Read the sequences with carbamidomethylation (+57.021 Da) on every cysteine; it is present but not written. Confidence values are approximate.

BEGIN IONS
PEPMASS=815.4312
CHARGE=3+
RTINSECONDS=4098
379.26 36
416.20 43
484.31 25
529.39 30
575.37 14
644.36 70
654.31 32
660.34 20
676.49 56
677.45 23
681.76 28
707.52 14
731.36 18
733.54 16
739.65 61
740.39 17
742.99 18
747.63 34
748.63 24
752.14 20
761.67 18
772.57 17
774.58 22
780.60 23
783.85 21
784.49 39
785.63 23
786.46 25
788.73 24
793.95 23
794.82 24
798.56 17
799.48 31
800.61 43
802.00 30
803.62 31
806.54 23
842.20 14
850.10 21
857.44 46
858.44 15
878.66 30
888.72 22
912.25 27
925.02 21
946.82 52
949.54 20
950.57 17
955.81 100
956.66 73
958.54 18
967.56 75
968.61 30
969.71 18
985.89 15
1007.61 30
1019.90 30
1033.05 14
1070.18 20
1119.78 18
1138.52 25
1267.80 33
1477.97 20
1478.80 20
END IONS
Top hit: [Gln->pyro-Glu]-QPVVKPTPHPLEMEMAFLLQR - 99%
Modified residues: cyclisation to pyroglutamate on the N-terminus
Explained intensity: 42%
Protein: Large ribosomal subunit protein mL46 (Tb07.26A24.460, Q57X87)
Taxon: Trypanosoma brucei
Observed mass: 2443.272 Da
Order not shown by the fragments: Q1-V4, P6-T7, P8-H9, P10-L11, L19-R21
Assignments: y3 = 416.20, y4 = 529.39, y5 = 676.49, y6 = 747.63, y7 = 878.66, y8 = 1007.61, y9 = 1138.52, y10 = 1267.80, y12 = 1477.97, y12++ = 739.65, y16++ = 955.81, y17++ = 1019.90, b7 = 733.54, b9 = 967.56, b9++ = 484.31, b12++ = 654.31, b14++ = 783.85, b17++ = 958.54, b9-H2O or b17-H2O++ = 949.54, y5 isotope = 677.45, b9 isotope = 968.61, y12 isotope = 1478.80

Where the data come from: Sample: Trypanosoma brucei brucei TREU927. Proteolytic enzyme: trypsin. Measurements were performed with LTQ Orbitrap Elite as the instrument. MS2 resolution: low (0.5 m/z tolerance).